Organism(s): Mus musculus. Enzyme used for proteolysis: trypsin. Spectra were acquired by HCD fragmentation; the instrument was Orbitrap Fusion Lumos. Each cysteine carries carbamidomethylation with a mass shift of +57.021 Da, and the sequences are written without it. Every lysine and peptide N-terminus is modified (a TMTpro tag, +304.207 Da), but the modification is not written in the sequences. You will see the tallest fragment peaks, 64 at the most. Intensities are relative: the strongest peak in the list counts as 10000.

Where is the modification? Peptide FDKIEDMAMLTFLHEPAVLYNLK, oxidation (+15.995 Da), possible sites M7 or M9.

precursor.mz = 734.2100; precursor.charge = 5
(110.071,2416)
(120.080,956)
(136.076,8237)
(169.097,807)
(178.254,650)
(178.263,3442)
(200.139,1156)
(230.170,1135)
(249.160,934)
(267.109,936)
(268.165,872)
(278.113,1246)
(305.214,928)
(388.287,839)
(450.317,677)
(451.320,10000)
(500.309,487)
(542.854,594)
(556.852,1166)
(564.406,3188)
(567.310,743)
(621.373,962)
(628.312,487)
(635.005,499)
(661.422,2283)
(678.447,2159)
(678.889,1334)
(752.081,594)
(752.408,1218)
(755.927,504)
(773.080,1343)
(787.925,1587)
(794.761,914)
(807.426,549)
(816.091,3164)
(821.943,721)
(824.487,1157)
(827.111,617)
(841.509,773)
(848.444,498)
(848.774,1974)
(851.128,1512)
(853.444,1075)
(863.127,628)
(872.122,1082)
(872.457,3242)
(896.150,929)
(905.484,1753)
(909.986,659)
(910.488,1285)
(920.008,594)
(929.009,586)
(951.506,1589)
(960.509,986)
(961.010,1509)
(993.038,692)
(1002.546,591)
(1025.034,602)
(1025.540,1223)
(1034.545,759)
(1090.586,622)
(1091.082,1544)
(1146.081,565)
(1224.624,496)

Modification at M7 explains b7(2+) at 752.408 and b8(2+) at 787.925; modification at M9 does not. Assigned site M7: FDKIEDM(ox)AMLTFLHEPAVLYNLK.

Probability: 0.98
Ion assignments: y1 (451.320); y2 (564.406); y3 (678.447); y4 (841.509); b2 (567.310); b3(2+) (500.309); b4(2+) (556.852); b5(2+) (621.373); b6(2+) (678.889); b7(2+) (752.408); b8(2+) (787.925); b9(2+) (853.444); b10(2+) (909.986); b11(2+) (960.509); b13(2+) (1090.586); b14(3+) (773.080); b15(3+) (816.091); b16(3+) (848.444); b17(3+) (872.122); y3-NH3 (661.422); y4-NH3 (824.487); b11-H2O(2+) (951.506); b12-H2O(2+) (1025.034); b12-NH3(2+) (1025.540); int PA (169.097); int HE (267.109); int PAV (268.165); int YN (278.113); Imm-H (110.071); Imm-F (120.080); Imm-Y (136.076); tag ion (305.214); b17(3+) iso1 (872.457); b10(2+) iso1 (910.488); b11(2+) iso1 (961.010); b13(2+) iso1 (1091.082)